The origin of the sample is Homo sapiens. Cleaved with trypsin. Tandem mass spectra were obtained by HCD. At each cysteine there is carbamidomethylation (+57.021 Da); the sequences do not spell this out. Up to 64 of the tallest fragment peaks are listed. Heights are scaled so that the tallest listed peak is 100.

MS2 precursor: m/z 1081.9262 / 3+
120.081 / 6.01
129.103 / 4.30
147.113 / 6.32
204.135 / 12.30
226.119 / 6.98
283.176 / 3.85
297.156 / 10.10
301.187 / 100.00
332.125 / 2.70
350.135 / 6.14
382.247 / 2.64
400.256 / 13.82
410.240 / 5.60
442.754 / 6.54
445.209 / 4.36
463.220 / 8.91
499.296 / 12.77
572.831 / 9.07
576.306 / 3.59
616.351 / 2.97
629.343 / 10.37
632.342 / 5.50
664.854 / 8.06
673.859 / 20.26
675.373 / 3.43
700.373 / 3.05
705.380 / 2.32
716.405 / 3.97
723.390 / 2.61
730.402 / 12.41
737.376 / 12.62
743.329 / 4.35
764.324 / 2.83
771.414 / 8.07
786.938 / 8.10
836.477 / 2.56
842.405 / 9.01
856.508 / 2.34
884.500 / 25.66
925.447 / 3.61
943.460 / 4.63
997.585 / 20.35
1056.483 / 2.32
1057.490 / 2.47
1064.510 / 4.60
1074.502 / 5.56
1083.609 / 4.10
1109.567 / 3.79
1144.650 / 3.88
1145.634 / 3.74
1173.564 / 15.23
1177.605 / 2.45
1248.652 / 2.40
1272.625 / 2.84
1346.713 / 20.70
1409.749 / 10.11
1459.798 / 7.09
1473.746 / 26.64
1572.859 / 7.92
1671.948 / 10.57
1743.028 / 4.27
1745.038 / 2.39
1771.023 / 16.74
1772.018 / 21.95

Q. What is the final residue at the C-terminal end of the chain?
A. Lysine [K].

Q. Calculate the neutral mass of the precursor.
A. 3242.757 Da [(m/z − 1.00728) × 3].

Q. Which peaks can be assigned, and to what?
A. {"y1 +K": 147.113, "y2 +G": 204.135, "y3 +P": 301.187, "y4 +V": 400.256, "y6 +TM": 632.342, "y10": 1064.510, "y11 +L": 1177.605, "y14 +PQA": 1473.746, "y14++": 737.376, "b5": 629.343, "b6 +A": 700.373, "b7 +A": 771.414, "b8 +I": 884.500, "b8++": 442.754, "b9 +I": 997.585, "b9++": 499.296, "b10 +F": 1144.650, "b10++": 572.831, "b11++ +S": 616.351, "b12 +D": 1346.713, "b12++": 673.859, "b13 +I": 1459.798, "b13++": 730.402, "b14++ +L": 786.938, "b15 +V": 1671.948, "b15++": 836.477, "b16 +V": 1771.023, "y1-H2O": 129.103, "y3-H2O": 283.176, "y4-H2O": 382.247, "y14-CH4SO": 1409.749, "y14-CH4SO++": 705.380, "b12-H2O++": 664.854, "a8": 856.508, "a16": 1743.028, "int(PQ)": 226.119, "int(PQA)": 297.156, "int(FSD-H2O)": 332.125, "int(FSD)": 350.135, "int(PQAL)": 410.240, "int(IFSD)": 463.220, "F immonium": 120.081, "b16 iso1": 1772.018}

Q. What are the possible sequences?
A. RFPLDAAIIFSDILVVPQALGM[Oxidation]EVTMVPGK
ID confidence: confident

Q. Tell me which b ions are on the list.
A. b5, b6, b7, b8, b9, b10, b11, b12, b13, b14, b15 and b16.

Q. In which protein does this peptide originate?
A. Uroporphyrinogen decarboxylase (UROD, P06132), residues 75 to 104.

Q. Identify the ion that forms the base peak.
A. The peak at m/z 301.187 belongs to y3, i.e. the last 3 residues (PGK), charge 1+.

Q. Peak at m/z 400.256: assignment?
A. m/z 400.256 represents y4, namely the last 4 residues (VPGK), charge 1+.